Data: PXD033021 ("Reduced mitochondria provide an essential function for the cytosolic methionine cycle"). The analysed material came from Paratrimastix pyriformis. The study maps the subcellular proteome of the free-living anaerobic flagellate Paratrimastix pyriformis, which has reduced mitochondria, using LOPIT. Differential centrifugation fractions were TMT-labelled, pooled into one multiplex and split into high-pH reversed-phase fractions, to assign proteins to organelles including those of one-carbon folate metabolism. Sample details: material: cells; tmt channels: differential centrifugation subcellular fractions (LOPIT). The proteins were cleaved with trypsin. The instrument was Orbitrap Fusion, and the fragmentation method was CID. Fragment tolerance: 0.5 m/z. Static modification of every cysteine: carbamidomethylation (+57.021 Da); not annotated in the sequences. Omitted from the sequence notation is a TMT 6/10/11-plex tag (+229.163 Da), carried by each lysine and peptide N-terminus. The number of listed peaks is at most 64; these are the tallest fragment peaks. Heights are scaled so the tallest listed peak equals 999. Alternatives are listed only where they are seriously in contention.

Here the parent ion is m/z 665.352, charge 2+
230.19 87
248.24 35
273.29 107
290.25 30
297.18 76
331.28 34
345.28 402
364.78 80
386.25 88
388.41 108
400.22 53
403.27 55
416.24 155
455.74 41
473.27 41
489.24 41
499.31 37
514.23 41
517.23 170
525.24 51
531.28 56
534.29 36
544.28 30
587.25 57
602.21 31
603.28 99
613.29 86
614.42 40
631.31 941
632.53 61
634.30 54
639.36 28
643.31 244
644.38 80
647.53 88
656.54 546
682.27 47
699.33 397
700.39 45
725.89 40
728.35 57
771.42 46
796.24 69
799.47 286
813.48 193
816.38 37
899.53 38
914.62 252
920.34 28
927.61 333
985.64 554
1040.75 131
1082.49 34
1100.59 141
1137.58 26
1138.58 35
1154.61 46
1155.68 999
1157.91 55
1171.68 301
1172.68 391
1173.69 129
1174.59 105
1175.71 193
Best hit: DATNPAQLDR
How sure: 99%
Chemical formula: C52[13C]4H93N16[15N]O20
Calculated monoisotopic mass: 1328.6887 Da
Explained intensity: 68%
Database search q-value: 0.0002
Taxon: Paratrimastix pyriformis
Ions assigned: [(290.25, "y2+"), (403.27, "y3+"), (531.28, "y4+"), (699.33, "y6+"), (813.48, "y7+"), (914.62, "y8+"), (985.64, "y9+"), (345.28, "b1+"), (416.24, "b2+"), (517.23, "b3+"), (631.31, "b4+"), (728.35, "b5+"), (799.47, "b6+"), (927.61, "b7+"), (1040.75, "b8+"), (1155.68, "b9+"), (273.29, "y2-NH3+"), (386.25, "y3-NH3+"), (499.31, "b3-H2O+"), (613.29, "b4-H2O+"), (1137.58, "b9-H2O+"), (1138.58, "b9-NH3+"), (388.41, "a2+"), (489.24, "a3+"), (603.28, "a4+"), (899.53, "a7+"), (656.54, "precursor-H2O++"), (700.39, "y6+ 13C")]